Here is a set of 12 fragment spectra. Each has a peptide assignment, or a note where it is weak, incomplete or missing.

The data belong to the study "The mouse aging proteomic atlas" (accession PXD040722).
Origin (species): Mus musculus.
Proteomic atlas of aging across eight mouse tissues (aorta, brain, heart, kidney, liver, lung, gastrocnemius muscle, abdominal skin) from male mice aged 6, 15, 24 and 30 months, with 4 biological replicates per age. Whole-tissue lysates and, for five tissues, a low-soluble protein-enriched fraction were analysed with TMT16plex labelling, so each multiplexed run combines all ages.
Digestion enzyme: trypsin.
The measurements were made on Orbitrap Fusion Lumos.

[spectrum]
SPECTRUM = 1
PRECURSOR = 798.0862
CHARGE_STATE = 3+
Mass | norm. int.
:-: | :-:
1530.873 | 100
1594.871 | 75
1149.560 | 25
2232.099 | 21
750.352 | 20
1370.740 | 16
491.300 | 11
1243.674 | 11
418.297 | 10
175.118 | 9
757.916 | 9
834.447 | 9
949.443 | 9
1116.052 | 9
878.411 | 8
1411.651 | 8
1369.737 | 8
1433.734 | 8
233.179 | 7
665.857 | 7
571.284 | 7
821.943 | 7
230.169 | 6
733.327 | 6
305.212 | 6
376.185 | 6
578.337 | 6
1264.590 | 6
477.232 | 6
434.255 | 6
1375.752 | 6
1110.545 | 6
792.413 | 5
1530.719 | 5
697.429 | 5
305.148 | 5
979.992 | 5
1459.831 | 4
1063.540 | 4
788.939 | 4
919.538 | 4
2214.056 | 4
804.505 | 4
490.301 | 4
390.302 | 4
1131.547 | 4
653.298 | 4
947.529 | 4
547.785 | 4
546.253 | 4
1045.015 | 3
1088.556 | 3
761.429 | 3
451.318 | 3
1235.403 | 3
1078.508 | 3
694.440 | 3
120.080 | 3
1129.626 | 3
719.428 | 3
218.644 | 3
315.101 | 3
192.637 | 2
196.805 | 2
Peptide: [TMTpro]-EK[TMTpro]DFDSLAQPSFFD[Dehydrated]R
Chance of being right: 0.60
Other contenders: [TMTpro]-EK[TMTpro]DFDSLAQPS[Dehydrated]FFDR, 0.30
The site of the modification is ambiguous.
Species: Mus musculus
Labelled peaks (best match):
120.080 immonium F
175.118 y1
305.212 cleaved tag
434.255 b1
653.298 y5
665.857 b6^2
733.327 y6-17
750.352 y6
757.916 b8^2
792.413 precursor-17^3
821.943 b9^2
878.411 y7
949.443 y8
979.992 y14^2
1131.547 y10-18
1149.560 y10
1243.674 b5
1264.590 y11
1411.651 y12

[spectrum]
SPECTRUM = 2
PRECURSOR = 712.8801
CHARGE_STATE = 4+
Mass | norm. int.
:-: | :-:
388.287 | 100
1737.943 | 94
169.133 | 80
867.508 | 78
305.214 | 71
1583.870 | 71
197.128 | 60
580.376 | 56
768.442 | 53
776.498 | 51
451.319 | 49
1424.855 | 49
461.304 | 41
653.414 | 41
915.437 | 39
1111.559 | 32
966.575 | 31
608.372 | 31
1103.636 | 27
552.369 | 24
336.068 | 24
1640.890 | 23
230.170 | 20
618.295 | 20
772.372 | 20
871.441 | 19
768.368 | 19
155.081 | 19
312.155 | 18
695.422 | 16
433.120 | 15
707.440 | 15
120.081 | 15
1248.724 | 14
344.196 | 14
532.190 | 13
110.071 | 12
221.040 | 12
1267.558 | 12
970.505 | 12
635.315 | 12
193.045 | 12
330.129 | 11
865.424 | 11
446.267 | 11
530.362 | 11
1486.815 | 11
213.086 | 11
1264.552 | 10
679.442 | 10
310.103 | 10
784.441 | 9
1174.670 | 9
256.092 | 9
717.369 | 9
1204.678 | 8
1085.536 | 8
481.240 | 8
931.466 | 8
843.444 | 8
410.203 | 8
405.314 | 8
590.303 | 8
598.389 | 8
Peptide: AC[+45.9877]DPVFK[+304.2071]PGPPTNAHVVDTTK[+304.2071]
Chance of being right: 0.90
Species: Mus musculus
Labelled peaks:
110.071 immonium H
120.081 immonium F
155.081 int(PG)
169.133 int(PV-28)
193.045 a2
197.128 int(PV)
213.086 int(DP)
221.040 b2
305.214 cleaved tag
312.155 int(DPV)
336.068 b3
344.196 int(PVF)
410.203 int(PPTN)
433.120 b4
451.319 y1
481.240 int(PPTNA)
530.362 int(K[+304.2071]P)
532.190 b5
552.369 y2
580.376 int(FK[+304.2071])
618.295 int(PPTNAH)
653.414 y3
679.442 int(VFK[+304.2071])
768.442 y4
776.498 int(PVFK[+304.2071])
867.508 y5
966.575 y6
1103.636 y7
1111.559 b7
1174.670 y8
1486.815 y11
1583.870 y12
1640.890 y13
1737.943 y14

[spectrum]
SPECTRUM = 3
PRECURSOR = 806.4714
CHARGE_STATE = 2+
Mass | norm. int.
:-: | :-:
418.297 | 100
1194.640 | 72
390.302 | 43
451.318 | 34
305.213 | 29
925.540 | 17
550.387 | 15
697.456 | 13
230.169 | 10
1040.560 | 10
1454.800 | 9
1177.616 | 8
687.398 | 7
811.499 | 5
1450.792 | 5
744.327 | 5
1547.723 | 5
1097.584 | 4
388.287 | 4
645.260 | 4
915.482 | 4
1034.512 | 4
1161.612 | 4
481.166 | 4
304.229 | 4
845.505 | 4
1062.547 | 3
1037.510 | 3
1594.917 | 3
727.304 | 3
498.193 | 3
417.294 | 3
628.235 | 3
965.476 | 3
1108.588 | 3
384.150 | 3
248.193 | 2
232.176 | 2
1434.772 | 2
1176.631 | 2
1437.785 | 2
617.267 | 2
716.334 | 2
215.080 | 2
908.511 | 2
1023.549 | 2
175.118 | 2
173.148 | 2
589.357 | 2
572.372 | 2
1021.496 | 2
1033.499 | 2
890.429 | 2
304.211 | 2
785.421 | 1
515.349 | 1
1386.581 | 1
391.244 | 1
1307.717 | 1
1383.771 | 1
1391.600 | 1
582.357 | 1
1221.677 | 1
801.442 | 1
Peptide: [TMTpro]-IPGN[Deamidated]NNFVK[TMTpro]
Chance of being right: 0.99
Error: +0.3 ppm
Matched intensity: 77%
Species: Mus musculus
Labelled peaks:
305.213 cleaved tag
384.150 int(PGN[Deamidated]N)
390.302 a1
418.297 b1
451.318 y1
498.193 int(PGN[Deamidated]NN)
515.349 b2
550.387 y2
572.372 b3
645.260 int(PGN[Deamidated]NNF)
687.398 b4
697.456 y3
801.442 b5
811.499 y4
908.511 y5-17
915.482 b6
925.540 y5
1023.549 y6-17
1040.560 y6
1062.547 b7
1097.584 y7
1161.612 b8
1177.616 y8-17
1194.640 y8

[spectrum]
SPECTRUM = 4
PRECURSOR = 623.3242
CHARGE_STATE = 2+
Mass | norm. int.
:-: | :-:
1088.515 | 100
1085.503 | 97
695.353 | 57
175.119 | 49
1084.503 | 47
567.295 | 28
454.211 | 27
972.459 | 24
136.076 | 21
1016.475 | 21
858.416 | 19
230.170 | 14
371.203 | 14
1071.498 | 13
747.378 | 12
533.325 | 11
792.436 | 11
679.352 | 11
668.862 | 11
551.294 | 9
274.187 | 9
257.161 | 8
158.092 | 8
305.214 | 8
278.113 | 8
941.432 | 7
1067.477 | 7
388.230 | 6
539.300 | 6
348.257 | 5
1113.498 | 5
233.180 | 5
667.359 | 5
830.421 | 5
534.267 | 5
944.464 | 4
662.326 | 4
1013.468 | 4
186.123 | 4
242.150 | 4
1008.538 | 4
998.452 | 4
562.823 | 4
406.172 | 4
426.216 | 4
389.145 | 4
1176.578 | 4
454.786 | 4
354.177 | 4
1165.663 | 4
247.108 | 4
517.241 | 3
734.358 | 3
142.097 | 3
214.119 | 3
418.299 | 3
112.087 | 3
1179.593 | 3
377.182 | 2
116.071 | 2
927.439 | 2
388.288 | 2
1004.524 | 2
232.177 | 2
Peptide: [+304.2071]-C[+45.9877]IQYNVR
Chance of being right: 0.90
Labelled peaks:
112.087 immonium R-17
136.076 immonium Y
158.092 y1-17
175.119 y1
186.123 int(NV-28)
214.119 int(NV)
242.150 int(IQ)
257.161 y2-17
274.187 y2
278.113 int(YN)
305.214 cleaved tag
371.203 y3-17
377.182 int(YNV)
388.230 y3
406.172 int(QYN)
426.216 a1
454.211 b1
534.267 y4-17
539.300 a2
551.294 y4
567.295 b2
662.326 y5-17
667.359 a3
679.352 y5
695.353 b3
792.436 y6
830.421 a4
858.416 b4
944.464 a5
972.459 b5

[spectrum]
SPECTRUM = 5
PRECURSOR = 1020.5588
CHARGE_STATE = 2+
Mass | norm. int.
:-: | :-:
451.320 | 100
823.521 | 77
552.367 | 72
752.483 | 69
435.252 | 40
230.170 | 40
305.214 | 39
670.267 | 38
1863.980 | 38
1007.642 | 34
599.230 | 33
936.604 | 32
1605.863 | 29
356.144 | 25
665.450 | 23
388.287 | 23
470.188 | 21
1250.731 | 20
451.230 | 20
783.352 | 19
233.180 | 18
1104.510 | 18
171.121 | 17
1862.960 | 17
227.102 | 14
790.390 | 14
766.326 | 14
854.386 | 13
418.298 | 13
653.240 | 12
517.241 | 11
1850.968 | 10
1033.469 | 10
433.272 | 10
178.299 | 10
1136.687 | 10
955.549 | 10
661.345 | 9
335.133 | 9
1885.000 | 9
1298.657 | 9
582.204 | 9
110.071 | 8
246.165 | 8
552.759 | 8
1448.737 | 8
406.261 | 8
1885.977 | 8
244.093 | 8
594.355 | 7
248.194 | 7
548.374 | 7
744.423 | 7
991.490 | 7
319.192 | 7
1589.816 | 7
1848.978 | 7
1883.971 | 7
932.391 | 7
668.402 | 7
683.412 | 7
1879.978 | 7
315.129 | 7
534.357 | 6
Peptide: unknown

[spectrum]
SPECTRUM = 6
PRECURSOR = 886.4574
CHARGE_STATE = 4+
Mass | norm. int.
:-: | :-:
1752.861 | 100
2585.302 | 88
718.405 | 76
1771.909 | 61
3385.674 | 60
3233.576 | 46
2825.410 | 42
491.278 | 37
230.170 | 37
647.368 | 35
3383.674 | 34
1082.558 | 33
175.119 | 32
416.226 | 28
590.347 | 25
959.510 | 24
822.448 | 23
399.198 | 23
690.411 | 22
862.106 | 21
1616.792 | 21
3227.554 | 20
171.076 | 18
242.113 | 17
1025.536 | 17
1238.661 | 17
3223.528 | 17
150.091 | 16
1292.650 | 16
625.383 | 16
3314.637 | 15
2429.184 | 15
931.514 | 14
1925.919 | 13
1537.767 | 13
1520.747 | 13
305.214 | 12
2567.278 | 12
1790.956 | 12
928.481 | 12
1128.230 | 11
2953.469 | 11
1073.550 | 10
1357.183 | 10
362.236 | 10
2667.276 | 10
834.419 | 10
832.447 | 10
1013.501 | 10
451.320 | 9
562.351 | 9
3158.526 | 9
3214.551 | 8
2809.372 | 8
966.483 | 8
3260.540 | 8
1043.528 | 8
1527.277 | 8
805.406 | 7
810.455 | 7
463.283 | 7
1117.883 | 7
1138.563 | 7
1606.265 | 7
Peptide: [TMTpro]-GEVGAP[Oxidation]GAP[Oxidation]GGK[TMTpro]GDSGAP[Oxidation]GERGPP[Oxidation]GTAGIP[Oxidation]GAR
Chance of being right: 0.40
Labelled peaks:
171.076 int(P[Oxidation]G)
175.119 y1
242.113 int(GAP[Oxidation])
305.214 cleaved tag
362.236 b1
399.198 y4-17
416.226 y4
463.283 a2
491.278 b2
562.351 a3
590.347 b3
647.368 b4
690.411 a5
718.405 b5
832.447 int(P[Oxidation]GGK[TMTpro]GD)
862.106 y25^3
928.481 y10
931.514 a8
959.510 b8
1025.536 y11
1082.558 y12
1238.661 y13
1292.650 y25^2
1520.747 y16-17
1537.767 y16
1752.861 y19
1771.909 precursor^2
1790.956 b14
2567.278 y25-17
2825.410 y28
2953.469 y30

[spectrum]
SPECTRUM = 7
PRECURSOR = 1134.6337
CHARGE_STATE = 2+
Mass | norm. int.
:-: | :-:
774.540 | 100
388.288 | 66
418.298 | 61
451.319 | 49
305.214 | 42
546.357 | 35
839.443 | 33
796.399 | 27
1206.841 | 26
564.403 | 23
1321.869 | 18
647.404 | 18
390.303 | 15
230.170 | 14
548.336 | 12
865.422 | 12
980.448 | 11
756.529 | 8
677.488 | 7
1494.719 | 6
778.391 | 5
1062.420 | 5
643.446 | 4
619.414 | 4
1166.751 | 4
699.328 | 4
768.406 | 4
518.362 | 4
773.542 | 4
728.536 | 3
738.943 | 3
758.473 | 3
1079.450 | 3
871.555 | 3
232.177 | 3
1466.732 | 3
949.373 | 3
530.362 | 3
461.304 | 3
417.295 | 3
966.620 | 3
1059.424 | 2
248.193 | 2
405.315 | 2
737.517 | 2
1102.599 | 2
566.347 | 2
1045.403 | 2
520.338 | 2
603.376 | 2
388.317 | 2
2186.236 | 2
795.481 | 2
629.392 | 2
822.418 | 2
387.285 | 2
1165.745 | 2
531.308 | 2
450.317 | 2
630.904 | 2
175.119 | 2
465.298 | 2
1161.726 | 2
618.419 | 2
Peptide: [+304.2071]-LQTC[+45.9877]C[+47.9847]DK[+304.2071]PLLK[+304.2071]
Chance of being right: 0.40
Labelled peaks:
305.214 cleaved tag
390.303 a1
418.298 b1
451.319 y1
518.362 a2
520.338 int(DK[+304.2071]-28)
530.362 int(K[+304.2071]P)
546.357 b2
548.336 int(DK[+304.2071])
564.403 y2
619.414 a3
629.392 b3-18
643.446 int(K[+304.2071]PL)
647.404 b3
677.488 y3
699.328 int(C[+47.9847]DK[+304.2071])
756.529 y4-18
758.473 int(DK[+304.2071]PL)
768.406 a4
774.540 y4
778.391 b4-18
796.399 b4
1045.403 b6-17
1062.420 b6
1206.841 y5
1321.869 y6
1466.732 a7
1494.719 b7

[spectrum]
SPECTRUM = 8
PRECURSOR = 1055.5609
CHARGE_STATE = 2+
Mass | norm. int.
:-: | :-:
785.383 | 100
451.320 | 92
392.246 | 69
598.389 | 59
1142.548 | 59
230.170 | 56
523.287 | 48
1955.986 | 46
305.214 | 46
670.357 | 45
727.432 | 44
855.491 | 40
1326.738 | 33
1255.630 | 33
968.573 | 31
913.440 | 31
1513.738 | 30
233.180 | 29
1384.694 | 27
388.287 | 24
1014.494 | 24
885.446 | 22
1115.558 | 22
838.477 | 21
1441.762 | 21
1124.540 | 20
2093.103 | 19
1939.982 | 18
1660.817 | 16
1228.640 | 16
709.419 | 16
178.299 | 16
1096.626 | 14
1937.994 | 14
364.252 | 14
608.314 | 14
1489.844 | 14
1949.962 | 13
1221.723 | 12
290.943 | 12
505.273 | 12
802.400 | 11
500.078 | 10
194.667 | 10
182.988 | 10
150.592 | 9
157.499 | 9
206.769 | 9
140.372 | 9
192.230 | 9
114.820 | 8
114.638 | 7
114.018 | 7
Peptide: [TMTpro]-SMFDQTQIQEFK[TMTpro]
Chance of being right: 0.99
Error: +0.5 ppm
Matched intensity: 58%
Species: Mus musculus
Specificity: one end was not made by the enzyme
Labelled peaks:
305.214 cleaved tag
364.252 a1
392.246 b1
451.320 y1
505.273 b2-18
523.287 b2
598.389 y2
670.357 b3
709.419 y3-18
727.432 y3
785.383 b4
855.491 y4
885.446 a5
913.440 b5
968.573 y5
1014.494 b6
1096.626 y6
1124.540 b7-18
1142.548 b7
1255.630 b8

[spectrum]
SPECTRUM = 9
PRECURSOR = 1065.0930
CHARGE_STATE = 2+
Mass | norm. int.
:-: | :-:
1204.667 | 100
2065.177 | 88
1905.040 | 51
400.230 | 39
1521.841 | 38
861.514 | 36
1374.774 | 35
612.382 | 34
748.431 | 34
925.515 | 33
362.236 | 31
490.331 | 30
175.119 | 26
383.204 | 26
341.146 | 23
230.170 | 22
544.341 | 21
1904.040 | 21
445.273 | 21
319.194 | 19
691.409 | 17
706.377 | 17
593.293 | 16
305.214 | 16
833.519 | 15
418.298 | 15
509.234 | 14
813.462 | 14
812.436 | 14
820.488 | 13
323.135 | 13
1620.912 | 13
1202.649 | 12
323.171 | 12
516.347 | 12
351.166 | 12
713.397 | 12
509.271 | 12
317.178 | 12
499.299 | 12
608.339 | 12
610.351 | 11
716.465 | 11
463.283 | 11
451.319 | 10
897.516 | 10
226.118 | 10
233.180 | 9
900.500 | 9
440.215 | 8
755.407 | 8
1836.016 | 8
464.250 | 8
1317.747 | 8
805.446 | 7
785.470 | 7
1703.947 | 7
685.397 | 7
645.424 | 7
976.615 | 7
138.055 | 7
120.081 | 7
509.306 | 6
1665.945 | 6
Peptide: [TMTpro]-GM[Oxidation]VFGIPD[Dehydrated]GVLELVPQR
Chance of being right: 0.50
Other contenders: [TMTpro]-GM[Oxidation]VFGIPDGVLE[Dehydrated]LVPQR, 0.35
The site of the modification is ambiguous.
Species: Mus musculus
Labelled peaks (best match):
120.081 immonium F
175.119 y1
305.214 cleaved tag
351.166 int(PD[Dehydrated]GV)
362.236 b1
383.204 y3-17
400.230 y3
445.273 b2-64
464.250 int(PD[Dehydrated]GVL)
499.299 y4
509.271 b2
544.341 b3-64
593.293 int(PD[Dehydrated]GVLE)
608.339 b3
612.382 y5
691.409 b4-64
748.431 b5-64
755.407 b4
812.436 b5
861.514 b6-64
897.516 a6
925.515 b6
1204.667 y11
1317.747 y12
1374.774 y13
1521.841 y14
1620.912 y15
1665.945 b14-64
1703.947 y16-64

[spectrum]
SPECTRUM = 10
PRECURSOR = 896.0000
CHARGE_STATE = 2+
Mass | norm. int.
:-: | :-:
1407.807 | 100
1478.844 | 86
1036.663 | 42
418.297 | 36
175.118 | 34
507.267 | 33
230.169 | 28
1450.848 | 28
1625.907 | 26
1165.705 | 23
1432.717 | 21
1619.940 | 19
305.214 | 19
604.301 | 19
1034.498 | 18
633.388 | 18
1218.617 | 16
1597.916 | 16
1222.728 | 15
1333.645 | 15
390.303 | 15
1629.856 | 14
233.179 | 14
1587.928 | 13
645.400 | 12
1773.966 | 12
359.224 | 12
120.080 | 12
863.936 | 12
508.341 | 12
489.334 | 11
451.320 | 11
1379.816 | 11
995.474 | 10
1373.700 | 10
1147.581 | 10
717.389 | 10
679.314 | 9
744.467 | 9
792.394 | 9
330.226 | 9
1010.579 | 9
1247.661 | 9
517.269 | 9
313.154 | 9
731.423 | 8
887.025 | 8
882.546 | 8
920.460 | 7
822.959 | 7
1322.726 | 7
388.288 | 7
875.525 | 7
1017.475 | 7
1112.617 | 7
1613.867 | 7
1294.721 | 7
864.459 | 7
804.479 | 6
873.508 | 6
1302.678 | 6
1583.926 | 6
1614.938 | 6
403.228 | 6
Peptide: [TMTpro]-IAK[TMTpro]DEGANAFF
Chance of being right: 0.99
Error: -0.3 ppm
Matched intensity: 45%
Species: Mus musculus
Specificity: one end was not made by the enzyme
Labelled peaks:
120.080 immonium F
305.214 cleaved tag
313.154 y2
390.303 a1
418.297 b1
489.334 b2
1036.663 b4
1165.705 b5
1222.728 b6
1373.700 y10
1379.816 a8
1407.807 b8
1450.848 a9
1478.844 b9
1597.916 a10
1625.907 b10

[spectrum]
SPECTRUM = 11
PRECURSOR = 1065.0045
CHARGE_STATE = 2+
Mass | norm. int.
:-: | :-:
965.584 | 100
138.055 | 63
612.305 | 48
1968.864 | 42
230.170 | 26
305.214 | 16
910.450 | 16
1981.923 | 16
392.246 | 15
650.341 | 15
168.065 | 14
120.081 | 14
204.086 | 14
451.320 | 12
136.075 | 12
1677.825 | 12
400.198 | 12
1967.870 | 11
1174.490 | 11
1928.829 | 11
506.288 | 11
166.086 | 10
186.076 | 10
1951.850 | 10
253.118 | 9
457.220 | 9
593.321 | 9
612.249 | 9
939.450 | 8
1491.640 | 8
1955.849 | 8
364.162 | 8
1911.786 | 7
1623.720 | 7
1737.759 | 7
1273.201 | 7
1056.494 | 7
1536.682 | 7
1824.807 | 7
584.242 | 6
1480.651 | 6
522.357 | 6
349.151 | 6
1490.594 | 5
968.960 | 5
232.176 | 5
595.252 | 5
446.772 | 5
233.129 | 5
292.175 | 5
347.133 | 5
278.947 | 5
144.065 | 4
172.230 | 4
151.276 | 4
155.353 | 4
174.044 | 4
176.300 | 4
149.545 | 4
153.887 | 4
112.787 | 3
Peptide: [TMTpro]-SNSGPYR[Dimethyl]GGYGGGYGGGSF
Chance of being right: 0.30
Labelled peaks:
120.081 immonium F
136.075 immonium Y
166.086 y1
253.118 y2
305.214 cleaved tag
349.151 y4-18
392.246 b1
506.288 b2
593.321 b3
650.341 b4
910.450 b6
1056.494 precursor-17^2
1536.682 y16
1623.720 y17
1737.759 y18

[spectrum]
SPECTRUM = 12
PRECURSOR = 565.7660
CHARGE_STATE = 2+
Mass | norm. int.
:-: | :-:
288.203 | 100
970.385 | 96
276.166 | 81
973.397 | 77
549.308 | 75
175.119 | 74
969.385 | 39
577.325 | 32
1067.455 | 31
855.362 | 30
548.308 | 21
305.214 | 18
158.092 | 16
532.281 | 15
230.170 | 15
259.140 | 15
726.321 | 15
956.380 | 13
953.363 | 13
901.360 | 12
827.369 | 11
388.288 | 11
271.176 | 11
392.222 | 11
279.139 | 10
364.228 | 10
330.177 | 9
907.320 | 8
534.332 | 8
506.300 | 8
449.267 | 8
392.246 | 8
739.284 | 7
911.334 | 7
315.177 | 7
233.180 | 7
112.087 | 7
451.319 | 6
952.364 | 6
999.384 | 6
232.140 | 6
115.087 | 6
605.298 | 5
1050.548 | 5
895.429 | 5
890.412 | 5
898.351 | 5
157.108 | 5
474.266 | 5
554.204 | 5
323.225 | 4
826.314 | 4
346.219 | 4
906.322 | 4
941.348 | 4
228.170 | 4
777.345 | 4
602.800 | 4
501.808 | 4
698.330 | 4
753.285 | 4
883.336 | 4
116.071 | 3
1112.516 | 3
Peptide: [+304.2071]-SGQC[+45.9877]Q[+0.9840]TR
Chance of being right: 0.85
Species: Mus musculus
Labelled peaks:
112.087 immonium R-17
157.108 y1-18
158.092 y1-17
175.119 y1
259.140 y2-17
276.166 y2
305.214 cleaved tag
392.246 b1
449.267 b2
554.204 y4
577.325 b3
698.330 a4
726.321 b4
739.284 y6
827.369 a5
855.362 b5